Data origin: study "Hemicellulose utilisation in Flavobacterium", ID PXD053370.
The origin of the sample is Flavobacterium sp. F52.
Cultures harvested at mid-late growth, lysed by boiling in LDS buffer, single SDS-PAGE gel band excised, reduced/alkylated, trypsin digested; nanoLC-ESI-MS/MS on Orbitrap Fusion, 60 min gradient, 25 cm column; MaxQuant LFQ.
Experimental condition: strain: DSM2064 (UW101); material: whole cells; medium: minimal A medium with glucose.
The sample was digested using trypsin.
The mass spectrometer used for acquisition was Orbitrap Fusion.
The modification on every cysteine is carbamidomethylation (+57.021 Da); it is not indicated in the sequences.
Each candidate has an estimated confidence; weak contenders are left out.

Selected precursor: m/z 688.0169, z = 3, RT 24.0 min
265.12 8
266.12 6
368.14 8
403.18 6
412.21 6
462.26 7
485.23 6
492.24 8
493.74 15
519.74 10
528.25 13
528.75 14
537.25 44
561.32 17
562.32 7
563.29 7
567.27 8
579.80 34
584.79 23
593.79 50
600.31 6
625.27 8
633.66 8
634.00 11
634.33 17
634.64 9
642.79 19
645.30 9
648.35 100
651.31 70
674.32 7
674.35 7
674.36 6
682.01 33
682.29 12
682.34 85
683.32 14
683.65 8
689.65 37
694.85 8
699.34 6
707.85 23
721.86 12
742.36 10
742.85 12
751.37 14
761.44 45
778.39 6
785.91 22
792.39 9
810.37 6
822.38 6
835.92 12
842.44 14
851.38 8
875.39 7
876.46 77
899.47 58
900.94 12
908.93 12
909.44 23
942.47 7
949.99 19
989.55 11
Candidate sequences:
* YTNIKHDNSLDISVSEVK - firm
Precursor error: -4.3 ppm; Explained intensity: 75%; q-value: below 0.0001; Observed mass: 2061.029 Da
Marked peaks: y4 = 462.26, y5 = 561.32, y6 = 648.35, y7 = 761.44, y8 = 876.46, y9 = 989.55, y13(2+) = 721.86, y14(2+) = 785.91, y15(2+) = 842.44, y16(2+) = 899.47, y17(2+) = 949.99, b2 = 265.12, b4 = 492.24, b8(2+) = 493.74, b9(2+) = 537.25, b10(2+) = 593.79, b11(2+) = 651.31, b12(2+) = 707.85, b13(2+) = 751.37, b16(2+) = 908.93, b8-NH3(2+) = 485.23, b9-H2O(2+) = 528.25, b9-NH3(2+) = 528.75, b10-H2O(2+) = 584.79, b11-NH3(2+) = 642.79, b12-NH3(2+) = 699.34, b13-H2O(2+) = 742.36, b13-NH3(2+) = 742.85, b14-NH3(2+) = 792.39, b15-NH3(2+) = 835.92, precursor-H2O(3+) = 682.01, precursor-NH3(3+) = 682.34, int SVSE = 403.18, b16(2+)+i = 909.44